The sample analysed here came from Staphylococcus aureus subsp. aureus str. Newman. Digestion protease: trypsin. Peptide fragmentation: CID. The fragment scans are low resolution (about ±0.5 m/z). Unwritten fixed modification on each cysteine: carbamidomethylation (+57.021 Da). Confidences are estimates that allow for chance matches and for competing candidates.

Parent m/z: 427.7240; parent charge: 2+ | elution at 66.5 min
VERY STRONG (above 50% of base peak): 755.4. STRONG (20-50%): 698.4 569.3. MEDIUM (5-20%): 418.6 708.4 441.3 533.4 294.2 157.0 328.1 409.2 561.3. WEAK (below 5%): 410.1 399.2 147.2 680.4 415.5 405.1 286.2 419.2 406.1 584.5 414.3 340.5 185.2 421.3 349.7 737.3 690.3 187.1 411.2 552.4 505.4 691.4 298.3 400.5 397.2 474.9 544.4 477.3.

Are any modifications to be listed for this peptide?
No, none.

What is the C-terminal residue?
That is lysine (K).

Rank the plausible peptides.
VGEQFFK - 99%

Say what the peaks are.
755.4 -> y_6 | 698.4 -> y_5 | 569.3 -> y_4 | 418.6 -> prec-H2O++ | 708.4 -> b_6 | 441.3 -> y_3 | 294.2 -> y_2 | 157.0 -> b_2 | 561.3 -> b_5 | 147.2 -> y_1 | 286.2 -> b_3 | 414.3 -> b_4 | 349.7 -> y_5++ | 737.3 -> y_6-H2O | 690.3 -> b_6-H2O | 552.4 -> y_4-NH3 | 397.2 -> b_4-NH3